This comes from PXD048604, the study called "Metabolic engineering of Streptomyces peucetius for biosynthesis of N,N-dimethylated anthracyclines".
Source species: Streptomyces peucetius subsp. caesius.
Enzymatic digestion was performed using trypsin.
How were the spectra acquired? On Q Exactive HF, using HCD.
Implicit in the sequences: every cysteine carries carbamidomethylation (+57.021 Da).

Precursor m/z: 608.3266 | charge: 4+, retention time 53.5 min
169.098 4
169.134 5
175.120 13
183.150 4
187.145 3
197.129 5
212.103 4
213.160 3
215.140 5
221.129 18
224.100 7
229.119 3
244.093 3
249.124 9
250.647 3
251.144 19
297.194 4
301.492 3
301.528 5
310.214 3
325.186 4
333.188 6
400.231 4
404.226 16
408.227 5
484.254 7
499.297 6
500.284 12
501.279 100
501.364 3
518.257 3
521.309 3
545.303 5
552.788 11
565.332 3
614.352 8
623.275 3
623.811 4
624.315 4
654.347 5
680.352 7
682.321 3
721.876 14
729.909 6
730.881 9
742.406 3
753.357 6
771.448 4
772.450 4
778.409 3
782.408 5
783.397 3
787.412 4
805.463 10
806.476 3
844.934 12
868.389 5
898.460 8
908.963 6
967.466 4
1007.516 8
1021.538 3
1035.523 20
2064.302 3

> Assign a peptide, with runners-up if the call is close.
DDIRDALVHPGGLTLDQLPAGTR (0.99)

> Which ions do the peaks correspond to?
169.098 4 internal-PA
169.134 5 ?
175.120 13 y1
183.150 4 ?
187.145 3 internal-LT-28
197.129 5 internal-LT-18
212.103 4 internal-PGG
213.160 3 internal-LV
215.140 5 internal-LT
221.129 18 ?
224.100 7 ?
229.119 3 internal-DI
244.093 3 internal-DQ
249.124 9 ?
250.647 3 ?
251.144 19 y5(2+)
297.194 4 ?
301.492 3 ?
301.528 5 ?
310.214 3 ?
325.186 4 internal-PGGL
333.188 6 y3
400.231 4 ?
404.226 16 y4
408.227 5 ?
484.254 7 y5-17
499.297 6 ?
500.284 12 ?
501.279 100 y5
501.364 3 ?
518.257 3 b9(2+)
521.309 3 ?
545.303 5 ?
552.788 11 ?
565.332 3 ?
614.352 8 y6
623.275 3 ?
623.811 4 b12(2+)
624.315 4 b12(2+) isotope
654.347 5 ?
680.352 7 b13(2+)
682.321 3 ?
721.876 14 b14-18(2+)
729.909 6 ?
730.881 9 b14(2+)
742.406 3 y7
753.357 6 ?
771.448 4 ?
772.450 4 ?
778.409 3 b15-18(2+)
782.408 5 ?
783.397 3 ?
787.412 4 b15(2+)
805.463 10 ?
806.476 3 ?
844.934 12 b16(2+)
868.389 5 ?
898.460 8 b8
908.963 6 b17(2+)
967.466 4 ?
1007.516 8 ?
1021.538 3 ?
1035.523 20 b9
2064.302 3 ?

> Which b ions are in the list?
b8, b9, b12, b13, b14, b15, b16 and b17.

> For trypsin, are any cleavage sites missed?
1 (after R4).